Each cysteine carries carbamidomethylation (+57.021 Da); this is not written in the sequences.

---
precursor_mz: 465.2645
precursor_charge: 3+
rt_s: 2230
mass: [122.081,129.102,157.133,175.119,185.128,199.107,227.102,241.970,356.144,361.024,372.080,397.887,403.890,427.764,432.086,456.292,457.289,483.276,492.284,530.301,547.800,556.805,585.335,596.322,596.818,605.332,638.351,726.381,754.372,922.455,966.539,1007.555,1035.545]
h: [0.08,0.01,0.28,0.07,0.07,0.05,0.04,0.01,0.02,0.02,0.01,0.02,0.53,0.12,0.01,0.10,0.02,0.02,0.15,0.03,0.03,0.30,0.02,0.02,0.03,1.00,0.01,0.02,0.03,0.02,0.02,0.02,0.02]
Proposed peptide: ALPEEIREPALR
Conf.: very strong, 99%
Competing matches: none in contention
Chemical formula: C61H104N18O19; Monoisotopic mass: 1392.7725 Da; From protein: Kinetochore-associated protein NSL1 homolog (NSL1, Q96IY1); Protein positions: 63-74; Measured neutral mass: 1392.772 Da; Residues whose order the peaks leave open: A1-L2, I6-R7, A10-L11
Fragment matches: 157.133 a2+, 175.119 y1+, 185.128 b2+, 199.107 internal PE-CO, 227.102 internal PE, 356.144 internal PEE, 403.890 y10+++, 427.764 y7++, 456.292 y4+, 483.276 y8-H2O++, 492.284 y8++, 547.800 y9-H2O++, 556.805 y9++, 585.335 y5+, 596.322 y10-H2O++, 596.818 y10-NH3++, 605.332 y10++, 754.372 internal PEEIRE, 966.539 y8-NH3+, 1007.555 a9+, 1035.545 b9+

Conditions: The sample under study is from Homo sapiens. How were the ions fragmented? By HCD.